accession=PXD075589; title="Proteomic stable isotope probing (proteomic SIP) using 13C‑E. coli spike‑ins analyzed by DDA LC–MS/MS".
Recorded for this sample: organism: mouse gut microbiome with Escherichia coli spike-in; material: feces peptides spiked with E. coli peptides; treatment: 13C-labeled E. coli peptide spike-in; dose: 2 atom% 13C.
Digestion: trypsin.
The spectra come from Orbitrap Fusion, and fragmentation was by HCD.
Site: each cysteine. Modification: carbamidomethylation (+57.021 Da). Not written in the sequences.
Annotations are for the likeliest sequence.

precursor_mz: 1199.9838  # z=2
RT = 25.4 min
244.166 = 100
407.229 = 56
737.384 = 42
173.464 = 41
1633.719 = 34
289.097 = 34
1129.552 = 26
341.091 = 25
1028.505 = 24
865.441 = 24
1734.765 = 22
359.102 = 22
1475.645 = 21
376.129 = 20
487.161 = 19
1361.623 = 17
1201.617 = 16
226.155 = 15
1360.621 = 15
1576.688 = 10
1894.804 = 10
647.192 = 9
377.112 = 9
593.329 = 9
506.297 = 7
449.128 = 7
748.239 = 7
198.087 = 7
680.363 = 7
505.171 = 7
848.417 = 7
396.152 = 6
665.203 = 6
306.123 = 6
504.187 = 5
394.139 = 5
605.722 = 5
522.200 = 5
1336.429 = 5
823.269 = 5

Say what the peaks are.
226.155 is y2-H2O | 244.166 is y2 | 289.097 is int(CQ) | 359.102 is b3-H2O | 376.129 is int(SCQ) | 377.112 is b3 | 407.229 is y3 | 449.128 is int(CQC) | 487.161 is b4-H2O | 505.171 is b4 | 506.297 is y4 | 593.329 is y5 | 647.192 is b5-H2O | 665.203 is b5 | 680.363 is y6 | 737.384 is y7 | 748.239 is b6-H2O | 823.269 is b7 | 848.417 is y8-NH3 | 865.441 is y8 | 1028.505 is y9 | 1129.552 is y10 | 1360.621 is y12 | 1361.623 is y12 iso1 | 1475.645 is y13 | 1576.688 is y14 | 1633.719 is y15 | 1734.765 is y16 | 1894.804 is y17

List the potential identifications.
1. ESCQCTGTDCATYQGSSVYPK	99%

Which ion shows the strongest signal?
The signal at m/z 244.166 is annotated y2: the last 2 residues (PK), charge 1+.